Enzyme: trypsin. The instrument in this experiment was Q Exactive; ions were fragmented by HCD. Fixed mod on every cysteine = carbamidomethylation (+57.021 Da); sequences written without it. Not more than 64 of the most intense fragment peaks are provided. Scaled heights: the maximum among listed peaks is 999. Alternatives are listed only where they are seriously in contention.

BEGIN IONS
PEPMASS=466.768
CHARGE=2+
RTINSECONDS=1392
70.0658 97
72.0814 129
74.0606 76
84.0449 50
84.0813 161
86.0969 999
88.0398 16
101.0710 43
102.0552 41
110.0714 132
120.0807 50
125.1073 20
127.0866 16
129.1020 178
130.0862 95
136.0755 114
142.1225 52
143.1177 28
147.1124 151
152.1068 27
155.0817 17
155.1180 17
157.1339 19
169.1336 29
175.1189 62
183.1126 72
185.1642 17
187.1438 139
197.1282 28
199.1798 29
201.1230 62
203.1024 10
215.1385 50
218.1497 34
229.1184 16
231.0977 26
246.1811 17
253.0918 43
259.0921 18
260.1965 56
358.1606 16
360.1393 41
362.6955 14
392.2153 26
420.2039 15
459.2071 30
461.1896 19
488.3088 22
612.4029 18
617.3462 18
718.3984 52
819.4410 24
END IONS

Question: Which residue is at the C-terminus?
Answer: It is lysine (K).

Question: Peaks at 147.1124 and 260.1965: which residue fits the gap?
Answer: The gap is 113.0841, which matches leucine or isoleucine (L/I), residue mass 113.0841.

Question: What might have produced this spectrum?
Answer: LTTEEVIK
Chance of being right: 99%

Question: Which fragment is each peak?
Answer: 86.0969 = L/I immonium | 129.1020 = y1-H2O | 84.0813 = K-NH3 immonium | 147.1124 = y1 | 187.1438 = a2 | 72.0814 = V immonium | 130.0862 = y1-NH3 | 74.0606 = T immonium | 201.1230 = internal EV-CO | 260.1965 = y2 | 718.3984 = y6 | 215.1385 = b2 | 84.0449 = E-H2O immonium | 360.1393 = internal TEE | 102.0552 = E immonium | 459.2071 = internal TEEV | 197.1282 = b2-H2O | 231.0977 = internal TE | 819.4410 = y7 | 488.3088 = y4 | 461.1896 = internal TTEE | 259.0921 = internal EE | 617.3462 = y5 | 229.1184 = internal EV | 358.1606 = internal EEV | 203.1024 = internal TT

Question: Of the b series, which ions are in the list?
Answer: b2.

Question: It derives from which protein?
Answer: Protein phosphatase 1G (PPM1G, O15355), residues 105 to 112.

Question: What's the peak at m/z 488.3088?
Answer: It is y4 at m/z 488.3088: the last 4 residues (EVIK), charge 1+.

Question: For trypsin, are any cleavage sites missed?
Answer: No.